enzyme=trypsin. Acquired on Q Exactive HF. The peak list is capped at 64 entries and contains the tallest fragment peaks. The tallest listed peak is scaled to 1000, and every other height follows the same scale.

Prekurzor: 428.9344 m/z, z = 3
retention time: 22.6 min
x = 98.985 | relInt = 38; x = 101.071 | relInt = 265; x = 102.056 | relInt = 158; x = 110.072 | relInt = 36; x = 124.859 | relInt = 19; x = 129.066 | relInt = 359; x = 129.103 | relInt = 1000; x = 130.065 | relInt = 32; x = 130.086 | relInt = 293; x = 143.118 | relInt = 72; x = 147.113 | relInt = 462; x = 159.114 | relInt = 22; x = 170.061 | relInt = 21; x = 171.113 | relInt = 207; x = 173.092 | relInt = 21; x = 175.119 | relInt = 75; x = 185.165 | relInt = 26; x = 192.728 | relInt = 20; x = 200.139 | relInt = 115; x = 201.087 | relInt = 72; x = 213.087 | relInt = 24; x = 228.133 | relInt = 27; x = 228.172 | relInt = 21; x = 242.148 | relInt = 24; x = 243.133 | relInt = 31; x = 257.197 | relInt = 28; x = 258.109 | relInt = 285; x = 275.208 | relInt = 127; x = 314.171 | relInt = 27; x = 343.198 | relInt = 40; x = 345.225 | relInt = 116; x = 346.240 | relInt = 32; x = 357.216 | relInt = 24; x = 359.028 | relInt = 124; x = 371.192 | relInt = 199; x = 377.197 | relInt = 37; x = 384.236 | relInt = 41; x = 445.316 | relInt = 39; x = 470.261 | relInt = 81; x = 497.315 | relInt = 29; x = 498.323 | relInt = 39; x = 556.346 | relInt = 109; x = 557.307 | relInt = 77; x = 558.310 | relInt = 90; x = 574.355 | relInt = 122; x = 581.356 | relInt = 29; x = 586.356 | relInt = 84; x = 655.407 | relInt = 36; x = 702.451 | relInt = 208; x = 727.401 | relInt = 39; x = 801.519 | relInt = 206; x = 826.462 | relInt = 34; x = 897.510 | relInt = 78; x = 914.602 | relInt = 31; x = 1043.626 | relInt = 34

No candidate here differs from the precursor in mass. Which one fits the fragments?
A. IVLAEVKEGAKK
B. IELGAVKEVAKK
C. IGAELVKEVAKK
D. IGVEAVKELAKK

Pick C, IGAELVKEVAKK. Looking at matched b and y ions, we get 4 for A, 9 for B, 11 for C and 7 for D.

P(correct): 99%
Peak labels: 102.06 is immonium E | 129.10 is y1-H2O | 130.09 is y1-NH3 | 143.12 is a2 | 147.11 is y1 | 171.11 is b2 | 242.15 is b3 | 257.20 is y2-H2O | 258.11 is internal-GAE | 275.21 is y2 | 314.17 is internal-AEL | 343.20 is a4 | 357.22 is internal-VKE | 371.19 is b4 | 445.32 is y4 | 556.35 is y5-H2O | 574.36 is y5 | 586.36 is y11(2+) | 702.45 is y6 | 801.52 is y7 | 914.60 is y8